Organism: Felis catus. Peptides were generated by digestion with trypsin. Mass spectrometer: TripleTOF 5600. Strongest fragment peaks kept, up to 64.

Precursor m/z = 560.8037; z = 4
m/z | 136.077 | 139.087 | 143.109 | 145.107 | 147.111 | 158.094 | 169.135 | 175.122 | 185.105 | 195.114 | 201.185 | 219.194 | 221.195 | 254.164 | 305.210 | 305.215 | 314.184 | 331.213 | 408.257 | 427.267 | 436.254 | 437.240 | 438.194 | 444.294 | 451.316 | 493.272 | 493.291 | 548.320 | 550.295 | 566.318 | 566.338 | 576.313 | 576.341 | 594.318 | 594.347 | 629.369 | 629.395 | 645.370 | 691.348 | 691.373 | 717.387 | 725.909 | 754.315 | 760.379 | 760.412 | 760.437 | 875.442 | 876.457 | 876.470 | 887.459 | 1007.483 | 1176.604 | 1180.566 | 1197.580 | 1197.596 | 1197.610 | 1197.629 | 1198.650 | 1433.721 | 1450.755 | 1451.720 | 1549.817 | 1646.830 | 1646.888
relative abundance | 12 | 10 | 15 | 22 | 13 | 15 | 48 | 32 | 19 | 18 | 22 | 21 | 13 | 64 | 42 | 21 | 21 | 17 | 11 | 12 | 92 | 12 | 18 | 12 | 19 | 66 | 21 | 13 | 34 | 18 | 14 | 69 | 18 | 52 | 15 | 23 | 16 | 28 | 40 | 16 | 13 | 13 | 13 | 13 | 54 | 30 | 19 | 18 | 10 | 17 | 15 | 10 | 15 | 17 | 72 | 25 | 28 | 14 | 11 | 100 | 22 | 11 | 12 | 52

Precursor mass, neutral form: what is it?
2239.186 Da, found by subtracting 1.00728 from the m/z and multiplying the difference by 4.

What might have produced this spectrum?
1. [iTRAQ8plex]-MGTPVPRPPQDMGQIGVR	99%

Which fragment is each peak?
* 175.12 = y1
* 331.21 = y3
* 444.29 = y4
* 629.37 = y6
* 760.41 = y7
* 875.44 = y8
* 1197.61 = y11
* 1450.76 = y13
* 1549.82 = y14
* 1646.89 = y15
* 436.25 = b1
* 493.27 = b2
* 594.32 = b3
* 691.37 = b4
* 158.09 = y1-NH3
* 314.18 = y3-NH3
* 427.27 = y4-NH3
* 1180.57 = y11-NH3
* 1433.72 = y13-NH3
* 576.31 = b3-H2O
* 408.26 = a1
* 566.32 = a3
* 195.11 = PP internal
* 691.35 = PRPPQD internal
* 305.22 = tag ion

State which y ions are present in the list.
y1, y3, y4, y6, y7, y8, y11, y13, y14 and y15.

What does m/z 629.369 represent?
The peak at m/z 629.369 comes from y6, that is, the last 6 residues (GQIGVR), charge 1+.